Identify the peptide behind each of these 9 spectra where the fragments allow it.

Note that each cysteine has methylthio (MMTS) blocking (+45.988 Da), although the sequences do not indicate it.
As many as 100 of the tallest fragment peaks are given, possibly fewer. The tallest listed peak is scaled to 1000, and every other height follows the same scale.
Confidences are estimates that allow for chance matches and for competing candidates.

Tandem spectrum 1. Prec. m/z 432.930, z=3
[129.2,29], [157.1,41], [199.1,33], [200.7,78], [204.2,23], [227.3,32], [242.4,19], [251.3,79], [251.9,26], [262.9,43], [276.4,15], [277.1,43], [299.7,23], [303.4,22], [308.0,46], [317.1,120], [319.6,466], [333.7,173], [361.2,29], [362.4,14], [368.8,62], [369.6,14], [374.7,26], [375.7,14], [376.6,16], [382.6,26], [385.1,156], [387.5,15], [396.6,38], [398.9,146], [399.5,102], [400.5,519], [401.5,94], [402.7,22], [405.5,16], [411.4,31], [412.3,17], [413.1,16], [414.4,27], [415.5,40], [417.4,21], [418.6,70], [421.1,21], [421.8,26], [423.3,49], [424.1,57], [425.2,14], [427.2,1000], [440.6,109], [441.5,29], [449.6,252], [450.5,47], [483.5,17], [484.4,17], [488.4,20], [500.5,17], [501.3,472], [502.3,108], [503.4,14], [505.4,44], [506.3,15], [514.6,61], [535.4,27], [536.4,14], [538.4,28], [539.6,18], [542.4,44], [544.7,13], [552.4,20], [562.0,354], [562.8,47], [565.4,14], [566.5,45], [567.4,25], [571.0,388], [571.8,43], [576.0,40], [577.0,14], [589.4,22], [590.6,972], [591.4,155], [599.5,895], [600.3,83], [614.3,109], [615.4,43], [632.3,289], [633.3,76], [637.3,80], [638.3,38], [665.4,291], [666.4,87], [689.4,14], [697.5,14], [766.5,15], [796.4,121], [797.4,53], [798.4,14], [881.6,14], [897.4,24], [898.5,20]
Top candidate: VGLKGPLMTPVGK (near certain)
Chemical formula: C59H105N15O15S | Matched intensity: 52% | Precursor neutral mass: 1295.768 Da
Peak assignments: 204.2 (y2 +GK), 501.3 (y5 +TPV), 632.3 (y6 +M), 317.1 (y6++), 421.8 (y8++ +PL), 571.0 (y11++ +LKG), 599.5 (y12++ +G), 157.1 (b2 +VG), 552.4 (b6), 665.4 (b7 +L), 333.7 (b7++), 796.4 (b8 +M), 398.9 (b8++), 449.6 (b9++ +T), 576.0 (b12++ +PVG), 614.3 (y6-H2O), 562.0 (y11-H2O++), 427.2 (p-H2O+++), 502.3 (y5 M+1), 615.4 (y6-H2O M+1), 633.3 (y6 M+1), 666.4 (b7 M+1), 797.4 (b8 M+1)

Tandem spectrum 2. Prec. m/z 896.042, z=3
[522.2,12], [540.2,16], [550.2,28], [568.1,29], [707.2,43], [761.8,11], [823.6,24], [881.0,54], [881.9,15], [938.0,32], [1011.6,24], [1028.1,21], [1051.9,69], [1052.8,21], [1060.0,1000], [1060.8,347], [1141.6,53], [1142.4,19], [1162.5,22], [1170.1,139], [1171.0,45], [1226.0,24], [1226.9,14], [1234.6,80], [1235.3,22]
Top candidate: SMEGYPFNPCLTEAQYKEM(ox)EEK (very likely)
Chemical formula: C115H172N26O40S4 | Matched intensity: 66% | Precursor neutral mass: 2685.104 Da
Peak assignments: 881.0 (y14++), 938.0 (y15++ +N), 1011.6 (y16++ +F), 1060.0 (y17++ +P), 707.2 (y17+++), 1170.1 (y19++ +GY), 1234.6 (y20++ +E), 568.1 (b5), 550.2 (b5-H2O)

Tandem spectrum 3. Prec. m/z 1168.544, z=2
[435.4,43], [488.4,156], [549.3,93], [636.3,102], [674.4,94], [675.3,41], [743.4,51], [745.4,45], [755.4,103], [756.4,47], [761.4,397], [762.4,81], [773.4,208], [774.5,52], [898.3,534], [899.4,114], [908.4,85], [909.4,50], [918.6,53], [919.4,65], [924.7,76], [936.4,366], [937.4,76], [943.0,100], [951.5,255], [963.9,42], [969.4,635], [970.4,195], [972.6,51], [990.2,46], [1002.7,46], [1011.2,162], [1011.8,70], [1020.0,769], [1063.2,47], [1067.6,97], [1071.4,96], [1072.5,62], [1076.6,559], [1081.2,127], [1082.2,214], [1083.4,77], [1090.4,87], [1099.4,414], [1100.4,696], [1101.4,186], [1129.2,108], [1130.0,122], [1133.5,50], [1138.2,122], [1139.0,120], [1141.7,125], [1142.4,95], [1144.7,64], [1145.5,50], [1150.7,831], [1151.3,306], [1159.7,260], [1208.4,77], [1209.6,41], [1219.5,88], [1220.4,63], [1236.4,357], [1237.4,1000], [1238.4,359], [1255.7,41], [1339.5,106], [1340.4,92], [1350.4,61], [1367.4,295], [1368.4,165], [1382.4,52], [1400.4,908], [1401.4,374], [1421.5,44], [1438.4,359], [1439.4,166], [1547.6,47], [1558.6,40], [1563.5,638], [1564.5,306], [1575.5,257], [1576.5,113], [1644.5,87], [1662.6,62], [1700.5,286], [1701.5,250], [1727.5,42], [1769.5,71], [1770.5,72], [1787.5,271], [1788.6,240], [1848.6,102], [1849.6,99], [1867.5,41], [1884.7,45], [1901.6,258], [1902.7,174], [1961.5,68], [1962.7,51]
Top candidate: ALLHNSHYYHMAHSGELAER (very likely)
Chemical formula: C102H150N32O30S | Matched intensity: 77% | Precursor neutral mass: 2335.073 Da
Peak assignments: 761.4 (y7), 898.3 (y8 +H), 969.4 (y9 +A), 1100.4 (y10 +M), 1237.4 (y11 +H), 1400.4 (y12 +Y), 1563.5 (y13 +Y), 1700.5 (y14 +H), 1787.5 (y15 +S), 1901.6 (y16 +N), 951.5 (y16++), 1020.0 (y17++ +H), 1076.6 (y18++ +L), 549.3 (b5), 636.3 (b6 +S), 936.4 (b8 +HY), 1099.4 (b9 +Y), 1236.4 (b10 +H), 1367.4 (b11 +M), 1438.4 (b12 +A), 1575.5 (b13 +H), 1662.6 (b14 +S), 1848.6 (b16 +GE), 924.7 (b16++), 1382.4 (y12-H2O), 1769.5 (y15-H2O), 1884.7 (y16-NH3), 1350.4 (b11-NH3), 1421.5 (b12-NH3), 1558.6 (b13-NH3), 1644.5 (b14-H2O), 908.4 (a8), 1071.4 (a9), 1208.4 (a10), 1547.6 (a13), 773.4 (y13-H2O++ or b7), 1081.2 (b9-H2O or b19++), 1082.2 (b9-NH3 or y10-H2O), 1219.5 (b10-NH3 or y11-H2O), 1159.7 (p-H2O++), 762.4 (y7 M+1), 899.4 (y8 M+1), 937.4 (b8 M+1), 970.4 (y9 M+1), 1101.4 (y10 M+1), 1238.4 (y11 M+1), 1368.4 (b11 M+1), 1401.4 (y12 M+1), 1439.4 (b12 M+1), 1564.5 (y13 M+1), 1576.5 (b13 M+1), 1701.5 (y14 M+1), 1788.6 (y15 M+1), 1849.6 (b16 M+1), 1902.7 (y16 M+1)

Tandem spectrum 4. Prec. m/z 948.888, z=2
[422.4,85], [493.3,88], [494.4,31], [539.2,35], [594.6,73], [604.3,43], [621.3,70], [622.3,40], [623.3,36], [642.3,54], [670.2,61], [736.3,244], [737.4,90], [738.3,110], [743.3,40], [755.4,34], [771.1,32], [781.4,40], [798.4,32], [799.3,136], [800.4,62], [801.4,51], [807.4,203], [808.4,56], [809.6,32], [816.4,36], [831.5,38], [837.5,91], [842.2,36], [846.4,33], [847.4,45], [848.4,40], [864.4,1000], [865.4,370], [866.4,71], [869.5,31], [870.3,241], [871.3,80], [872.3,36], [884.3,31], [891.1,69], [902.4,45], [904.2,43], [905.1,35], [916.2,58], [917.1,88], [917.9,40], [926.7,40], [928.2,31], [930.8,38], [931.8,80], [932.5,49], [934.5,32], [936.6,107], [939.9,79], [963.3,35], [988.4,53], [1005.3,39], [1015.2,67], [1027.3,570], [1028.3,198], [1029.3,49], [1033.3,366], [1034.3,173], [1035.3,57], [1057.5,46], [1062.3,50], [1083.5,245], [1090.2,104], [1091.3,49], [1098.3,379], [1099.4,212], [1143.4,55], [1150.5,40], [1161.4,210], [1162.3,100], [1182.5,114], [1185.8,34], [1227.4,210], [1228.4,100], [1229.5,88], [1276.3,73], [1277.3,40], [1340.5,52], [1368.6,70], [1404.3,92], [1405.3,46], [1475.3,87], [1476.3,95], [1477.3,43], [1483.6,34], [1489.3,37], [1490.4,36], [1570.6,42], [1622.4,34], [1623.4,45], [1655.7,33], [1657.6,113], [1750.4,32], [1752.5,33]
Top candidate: FMECLEAYGADQAM(ox)QK (near certain)
Chemical formula: C79H121N19O27S4 | Matched intensity: 66% | Precursor neutral mass: 1895.761 Da
Peak assignments: 493.3 (y4), 621.3 (y5 +Q), 736.3 (y6 +D), 807.4 (y7 +A), 864.4 (y8 +G), 1027.3 (y9 +Y), 1098.3 (y10 +A), 1227.4 (y11 +E), 1340.5 (y12 +L), 670.2 (b5), 799.3 (b6 +E), 870.3 (b7 +A), 1033.3 (b8 +Y), 1090.2 (b9 +G), 1161.4 (b10 +A), 1276.3 (b11 +D), 1404.3 (b12 +Q), 1475.3 (b13 +A), 1622.4 (b14 +M(ox)), 1750.4 (b15 +Q), 846.4 (y8-H2O), 1015.2 (b8-H2O), 1143.4 (b10-H2O), 771.1 (a6), 842.2 (a7), 1005.3 (a8), 1062.3 (a9), 494.4 (y4 M+1), 737.4 (y6 M+1), 800.4 (b6 M+1), 808.4 (y7 M+1), 865.4 (y8 M+1), 871.3 (b7 M+1), 1028.3 (y9 M+1), 1034.3 (b8 M+1), 1091.3 (b9 M+1), 1099.4 (y10 M+1), 1162.3 (b10 M+1), 1228.4 (y11 M+1), 1277.3 (b11 M+1), 1405.3 (b12 M+1), 1476.3 (b13 M+1)

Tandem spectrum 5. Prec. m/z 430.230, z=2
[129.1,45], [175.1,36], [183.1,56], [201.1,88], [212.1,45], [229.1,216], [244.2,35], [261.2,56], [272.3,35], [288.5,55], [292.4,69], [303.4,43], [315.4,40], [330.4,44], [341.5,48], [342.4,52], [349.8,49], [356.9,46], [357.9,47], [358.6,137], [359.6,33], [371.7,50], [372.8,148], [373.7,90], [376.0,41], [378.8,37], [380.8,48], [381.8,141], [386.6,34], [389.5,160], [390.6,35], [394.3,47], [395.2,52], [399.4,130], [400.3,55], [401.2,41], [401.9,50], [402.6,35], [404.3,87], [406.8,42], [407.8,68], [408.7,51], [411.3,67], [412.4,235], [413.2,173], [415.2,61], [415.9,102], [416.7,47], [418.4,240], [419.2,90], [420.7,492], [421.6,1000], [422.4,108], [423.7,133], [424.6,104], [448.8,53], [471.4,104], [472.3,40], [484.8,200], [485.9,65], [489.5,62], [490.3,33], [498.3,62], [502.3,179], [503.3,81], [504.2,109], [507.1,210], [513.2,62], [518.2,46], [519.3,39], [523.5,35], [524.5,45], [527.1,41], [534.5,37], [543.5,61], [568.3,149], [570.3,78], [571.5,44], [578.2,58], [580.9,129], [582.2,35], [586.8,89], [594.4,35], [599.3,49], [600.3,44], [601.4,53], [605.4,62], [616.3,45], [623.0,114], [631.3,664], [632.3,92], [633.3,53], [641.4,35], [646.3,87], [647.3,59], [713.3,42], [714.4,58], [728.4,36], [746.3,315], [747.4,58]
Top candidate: IDEIQNK (very likely)
Chemical formula: C36H62N10O14 | Matched intensity: 32% | Precursor neutral mass: 858.445 Da
Peak assignments: 261.2 (y2 +NK), 502.3 (y4 +IQ), 631.3 (y5 +E), 746.3 (y6 +D), 229.1 (b2 +ID), 471.4 (b4 +EI), 599.3 (b5 +Q), 713.3 (b6 +N), 129.1 (y1-H2O), 582.2 (b5-NH3), 201.1 (a2), 421.6 (p-H2O++), 472.3 (b4 M+1), 503.3 (y4 M+1), 632.3 (y5 M+1), 747.4 (y6 M+1)

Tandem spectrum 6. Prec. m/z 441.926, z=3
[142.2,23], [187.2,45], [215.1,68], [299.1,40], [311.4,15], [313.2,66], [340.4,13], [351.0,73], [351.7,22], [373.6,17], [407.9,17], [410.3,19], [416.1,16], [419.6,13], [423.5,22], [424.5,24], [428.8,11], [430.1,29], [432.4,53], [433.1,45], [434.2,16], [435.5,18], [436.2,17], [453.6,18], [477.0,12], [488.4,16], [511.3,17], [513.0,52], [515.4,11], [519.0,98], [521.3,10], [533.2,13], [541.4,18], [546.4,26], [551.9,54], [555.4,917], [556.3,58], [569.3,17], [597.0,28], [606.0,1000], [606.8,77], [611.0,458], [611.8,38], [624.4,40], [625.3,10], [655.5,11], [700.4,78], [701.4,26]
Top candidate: ITGRPVPDDLLK (likely)
Precursor neutral mass: 1322.756 Da
Peak assignments: 700.4 (y6), 555.4 (y10++), 606.0 (y11++ +T), 215.1 (b2 +IT), 624.4 (b6), 625.3 (b6 M+1), 701.4 (y6 M+1)

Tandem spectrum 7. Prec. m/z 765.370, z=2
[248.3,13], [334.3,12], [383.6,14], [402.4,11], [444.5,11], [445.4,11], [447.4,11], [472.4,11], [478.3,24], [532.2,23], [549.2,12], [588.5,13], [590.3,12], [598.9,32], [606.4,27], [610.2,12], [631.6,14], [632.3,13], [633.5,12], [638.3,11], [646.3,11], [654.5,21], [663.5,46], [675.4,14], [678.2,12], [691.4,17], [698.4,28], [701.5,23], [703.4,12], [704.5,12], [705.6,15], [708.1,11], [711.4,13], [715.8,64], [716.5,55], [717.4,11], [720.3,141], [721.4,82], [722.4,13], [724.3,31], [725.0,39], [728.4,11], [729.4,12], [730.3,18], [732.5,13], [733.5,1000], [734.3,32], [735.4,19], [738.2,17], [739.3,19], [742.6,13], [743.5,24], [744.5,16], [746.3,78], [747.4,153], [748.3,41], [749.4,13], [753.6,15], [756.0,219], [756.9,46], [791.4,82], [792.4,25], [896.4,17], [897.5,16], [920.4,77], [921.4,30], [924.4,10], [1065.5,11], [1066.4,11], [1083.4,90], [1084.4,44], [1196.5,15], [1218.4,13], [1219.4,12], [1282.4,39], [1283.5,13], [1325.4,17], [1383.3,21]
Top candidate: unassigned
Precursor neutral mass: 1528.725 Da

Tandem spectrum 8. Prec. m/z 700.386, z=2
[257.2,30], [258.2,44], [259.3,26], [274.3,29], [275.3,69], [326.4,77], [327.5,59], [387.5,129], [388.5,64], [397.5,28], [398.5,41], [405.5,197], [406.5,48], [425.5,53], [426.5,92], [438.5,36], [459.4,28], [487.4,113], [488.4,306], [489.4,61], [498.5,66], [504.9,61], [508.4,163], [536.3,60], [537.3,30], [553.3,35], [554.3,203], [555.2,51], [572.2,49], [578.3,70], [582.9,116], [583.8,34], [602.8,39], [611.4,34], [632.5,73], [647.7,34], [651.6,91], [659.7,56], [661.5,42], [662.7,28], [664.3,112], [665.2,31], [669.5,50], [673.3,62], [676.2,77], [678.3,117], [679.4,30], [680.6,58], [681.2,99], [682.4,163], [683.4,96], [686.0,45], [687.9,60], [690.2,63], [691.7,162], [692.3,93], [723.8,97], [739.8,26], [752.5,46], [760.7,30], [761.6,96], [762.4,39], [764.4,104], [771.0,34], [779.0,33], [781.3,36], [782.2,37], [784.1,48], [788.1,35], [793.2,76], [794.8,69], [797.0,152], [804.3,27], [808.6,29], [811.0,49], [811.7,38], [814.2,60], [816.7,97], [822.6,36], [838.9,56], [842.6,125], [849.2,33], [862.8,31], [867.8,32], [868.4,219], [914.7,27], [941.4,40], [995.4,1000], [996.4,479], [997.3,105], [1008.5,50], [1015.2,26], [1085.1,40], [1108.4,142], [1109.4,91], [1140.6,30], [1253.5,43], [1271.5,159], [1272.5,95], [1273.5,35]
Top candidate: KYIPYFEQALK (likely)
Precursor neutral mass: 1398.757 Da
Peak assignments: 995.4 (y8), 1108.4 (y9 +I), 1271.5 (y10 +Y), 941.4 (b7), 996.4 (y8 M+1), 1109.4 (y9 M+1), 1272.5 (y10 M+1)

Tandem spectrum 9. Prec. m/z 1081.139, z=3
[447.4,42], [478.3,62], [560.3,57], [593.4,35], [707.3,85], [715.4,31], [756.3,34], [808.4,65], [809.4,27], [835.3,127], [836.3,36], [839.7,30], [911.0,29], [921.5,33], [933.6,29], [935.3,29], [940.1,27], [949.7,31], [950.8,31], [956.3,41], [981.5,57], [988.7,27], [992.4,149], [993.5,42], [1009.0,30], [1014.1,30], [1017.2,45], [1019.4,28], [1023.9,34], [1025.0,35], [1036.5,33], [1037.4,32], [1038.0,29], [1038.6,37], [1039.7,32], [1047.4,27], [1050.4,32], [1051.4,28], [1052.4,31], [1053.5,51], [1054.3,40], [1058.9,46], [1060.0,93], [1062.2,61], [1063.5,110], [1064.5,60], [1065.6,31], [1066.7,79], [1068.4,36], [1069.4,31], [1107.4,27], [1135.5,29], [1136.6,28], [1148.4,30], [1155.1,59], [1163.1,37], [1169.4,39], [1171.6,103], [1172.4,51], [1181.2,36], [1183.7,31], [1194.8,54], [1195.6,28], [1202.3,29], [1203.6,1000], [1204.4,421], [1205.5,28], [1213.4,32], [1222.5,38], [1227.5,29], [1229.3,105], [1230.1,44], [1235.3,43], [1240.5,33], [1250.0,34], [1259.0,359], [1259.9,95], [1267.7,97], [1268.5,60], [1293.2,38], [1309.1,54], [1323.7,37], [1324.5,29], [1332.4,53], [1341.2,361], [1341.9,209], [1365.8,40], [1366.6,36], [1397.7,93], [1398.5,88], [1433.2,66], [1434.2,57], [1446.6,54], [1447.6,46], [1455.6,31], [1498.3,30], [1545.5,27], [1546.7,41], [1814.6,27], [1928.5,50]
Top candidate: not identified
Precursor neutral mass: 3240.395 Da

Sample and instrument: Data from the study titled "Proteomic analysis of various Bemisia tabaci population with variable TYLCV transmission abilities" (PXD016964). Taxonomy: Bemisia tabaci. Sample conditions: material: whole adult insects; medium: cotton seedlings. Enzyme: trypsin. Instrument for these spectra: LTQ Orbitrap Velos. Fragment masses are of low resolution, good to about 0.5 m/z.